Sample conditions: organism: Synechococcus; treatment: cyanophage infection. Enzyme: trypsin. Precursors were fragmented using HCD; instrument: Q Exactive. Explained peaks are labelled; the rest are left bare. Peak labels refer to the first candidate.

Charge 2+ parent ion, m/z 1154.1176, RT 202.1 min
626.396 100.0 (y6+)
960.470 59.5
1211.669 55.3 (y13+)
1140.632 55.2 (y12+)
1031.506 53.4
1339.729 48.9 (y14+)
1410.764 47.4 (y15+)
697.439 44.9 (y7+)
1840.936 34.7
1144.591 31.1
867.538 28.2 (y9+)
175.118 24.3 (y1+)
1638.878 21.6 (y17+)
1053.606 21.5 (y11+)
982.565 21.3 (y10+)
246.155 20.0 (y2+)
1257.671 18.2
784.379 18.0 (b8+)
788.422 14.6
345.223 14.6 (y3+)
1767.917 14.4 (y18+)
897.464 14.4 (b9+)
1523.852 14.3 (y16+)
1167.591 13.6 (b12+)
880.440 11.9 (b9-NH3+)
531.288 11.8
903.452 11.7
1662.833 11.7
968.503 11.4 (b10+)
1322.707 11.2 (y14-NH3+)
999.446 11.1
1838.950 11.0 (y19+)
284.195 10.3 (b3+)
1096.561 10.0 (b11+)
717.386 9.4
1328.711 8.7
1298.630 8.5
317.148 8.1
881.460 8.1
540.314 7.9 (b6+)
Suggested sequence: IVAANAEDLAQASADGLAPALVAR (prob. 99%)
Mods: none | Elemental formula: C99H167N29O34 | Calculated mass: 2306.2230 Da | Share of listed intensity explained: 68% | Neutral mass: 2306.221 Da | Residues the ladder does not order: I1-A3, A4-N5, G16-L17, P19-L21